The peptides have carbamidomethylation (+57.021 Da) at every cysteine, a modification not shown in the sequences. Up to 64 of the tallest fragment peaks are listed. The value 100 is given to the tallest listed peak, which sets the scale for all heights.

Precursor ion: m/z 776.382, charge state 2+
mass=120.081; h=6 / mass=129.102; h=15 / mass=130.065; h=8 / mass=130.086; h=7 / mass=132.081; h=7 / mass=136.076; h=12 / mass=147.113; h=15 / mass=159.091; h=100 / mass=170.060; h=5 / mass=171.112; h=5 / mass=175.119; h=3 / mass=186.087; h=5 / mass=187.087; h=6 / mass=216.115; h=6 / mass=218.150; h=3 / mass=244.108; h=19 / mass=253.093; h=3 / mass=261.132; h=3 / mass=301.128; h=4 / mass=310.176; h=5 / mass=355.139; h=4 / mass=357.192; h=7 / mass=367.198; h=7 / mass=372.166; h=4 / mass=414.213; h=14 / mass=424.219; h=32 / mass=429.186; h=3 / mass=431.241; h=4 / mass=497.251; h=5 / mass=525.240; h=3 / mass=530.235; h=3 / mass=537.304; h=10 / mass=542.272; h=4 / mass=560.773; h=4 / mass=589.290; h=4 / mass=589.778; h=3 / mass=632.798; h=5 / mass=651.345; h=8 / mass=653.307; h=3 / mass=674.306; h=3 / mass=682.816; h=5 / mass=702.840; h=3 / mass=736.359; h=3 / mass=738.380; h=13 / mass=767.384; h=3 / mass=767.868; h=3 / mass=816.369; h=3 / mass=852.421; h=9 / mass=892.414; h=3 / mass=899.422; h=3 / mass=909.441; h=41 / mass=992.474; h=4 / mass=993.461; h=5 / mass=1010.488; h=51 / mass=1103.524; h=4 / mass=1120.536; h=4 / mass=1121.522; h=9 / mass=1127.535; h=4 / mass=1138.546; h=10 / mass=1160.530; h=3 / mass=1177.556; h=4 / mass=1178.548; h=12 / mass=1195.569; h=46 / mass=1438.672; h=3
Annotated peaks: 129.10 y1-H2O | 130.09 y1-NH3 | 136.08 imm. Y | 147.11 y1 | 159.09 imm. W | 171.11 b2 | 186.09 internal-GQ | 216.12 internal-GW-CO | 244.11 internal-GW | 301.13 internal-GWG | 310.18 y2 | 357.19 b3 | 367.20 y3 | 372.17 internal-WGQ | 414.21 b4 | 424.22 y4 | 429.19 internal-GWGQ | 525.24 b5-NH3 | 537.30 y5 | 542.27 b5 | 560.77 y11-H2O++ | 589.78 y12-NH3++ | 651.35 y6 | 682.82 y13-NH3++ | 738.38 y7 | 767.87 precursor-NH3++ | 852.42 y8 | 892.41 y9-NH3 | 909.44 y9 | 992.47 y10-H2O | 993.46 y10-NH3 | 1010.49 y10 | 1120.54 y11-H2O | 1121.52 y11-NH3 | 1138.55 y11 | 1177.56 y12-H2O | 1178.55 y12-NH3 | 1195.57 y12 | 1438.67 y14
ID: LGWGQTGNSNIGGYK (toss-up); IGWGQTGNSNIGGYK (toss-up)
Leucine and isoleucine cannot be told apart here.
Measured neutral mass: 1550.749 Da

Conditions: Cleaved with trypsin. Fragmentation was carried out by HCD, with Q Exactive HF as the instrument.